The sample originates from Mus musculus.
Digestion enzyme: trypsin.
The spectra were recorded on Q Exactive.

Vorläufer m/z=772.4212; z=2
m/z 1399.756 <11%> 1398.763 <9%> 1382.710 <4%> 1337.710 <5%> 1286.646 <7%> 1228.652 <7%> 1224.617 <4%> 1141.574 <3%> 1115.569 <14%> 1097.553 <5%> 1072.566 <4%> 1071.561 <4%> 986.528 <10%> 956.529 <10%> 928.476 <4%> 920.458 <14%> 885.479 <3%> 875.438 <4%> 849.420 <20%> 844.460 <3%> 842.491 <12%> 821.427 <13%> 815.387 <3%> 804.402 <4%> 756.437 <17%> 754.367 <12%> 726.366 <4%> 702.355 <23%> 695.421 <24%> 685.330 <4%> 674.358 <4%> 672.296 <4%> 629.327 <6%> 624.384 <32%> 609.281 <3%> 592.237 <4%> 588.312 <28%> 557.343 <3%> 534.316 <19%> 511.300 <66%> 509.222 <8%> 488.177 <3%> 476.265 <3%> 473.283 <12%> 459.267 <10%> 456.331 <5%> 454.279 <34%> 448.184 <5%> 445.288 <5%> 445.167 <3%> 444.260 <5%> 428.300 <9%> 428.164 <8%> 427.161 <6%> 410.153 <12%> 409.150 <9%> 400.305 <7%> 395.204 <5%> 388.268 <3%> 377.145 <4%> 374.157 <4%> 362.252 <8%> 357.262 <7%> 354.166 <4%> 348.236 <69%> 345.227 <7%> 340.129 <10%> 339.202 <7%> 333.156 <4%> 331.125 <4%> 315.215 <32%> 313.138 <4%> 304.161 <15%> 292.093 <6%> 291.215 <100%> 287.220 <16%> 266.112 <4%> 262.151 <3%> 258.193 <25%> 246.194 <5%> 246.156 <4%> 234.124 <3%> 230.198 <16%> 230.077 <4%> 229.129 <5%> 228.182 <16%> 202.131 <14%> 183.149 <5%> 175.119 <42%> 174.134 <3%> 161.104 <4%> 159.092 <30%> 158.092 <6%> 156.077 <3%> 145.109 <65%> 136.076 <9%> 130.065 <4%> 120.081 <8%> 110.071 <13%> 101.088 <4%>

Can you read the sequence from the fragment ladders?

Neutral mass 1542.828 Da (precursor m/z 772.4212, 2+).

y series, read from the C-terminus, beginning at water plus a proton (19.018):
y1 291.215: +272.197 = K(+144.10)
y2 454.279: +163.064 = Y
y3 511.300: +57.021 = G
y4 624.384: +113.084 = L/I
y5 695.421: +71.037 = A
y6 842.491: +147.070 = F
y7 956.529: +114.038 = N
y8 1071.561: +115.032 = maybe D
y10 1286.646: +215.085 = a gap that fits N + T, or Q + S (order open)
The last y ion falls 257.19 short of MH+, which corresponds to L/I with the terminal +144.10

From the N-terminus, the b series, with one proton (1.007) as its origin:
b1 258.193: +257.186 = L/I with the terminal +144.10
b2 345.227: +87.034 = S
b3 473.283: +128.056 = Q
b4 588.312: +115.029 = maybe D
b5 702.355: +114.043 = N
b6 849.420: +147.065 = F
b7 920.458: +71.038 = A

These steps get as far as [+144.1021]-LSQ{115.029}NFALGYK[+144.1021], leaving the gaps open. Each L may be isoleucine.

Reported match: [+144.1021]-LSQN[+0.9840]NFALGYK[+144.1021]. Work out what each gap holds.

- N[+0.9840]: calculated 115.027, observed 115.029
The peptide's calculated mass is 1542.829 Da.

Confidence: 99%
Fragment matches:
y_1 291.215
y_2 454.279
y_3 511.300
y_4 624.384
y_5 695.421
y_6 842.491
y_7 956.529
y_8 1071.561
y_10 1286.646
b_1 258.193
b_2 345.227
b_3 473.283
b_4 588.312
b_5 702.355
b_6 849.420
b_7 920.458
b_5-NH3 685.330
b_9-H2O 1072.566
a_1 230.198
a_3 445.288
a_5 674.358
a_6 821.427
internal-SQN[+0.9840] 331.125
internal-NFA 333.156
internal-N[+0.9840]NF 377.145
internal-SQN[+0.9840]N 445.167
internal-N[+0.9840]NFA 448.184
immonium F 120.081
immonium Y 136.076
whole tag 145.109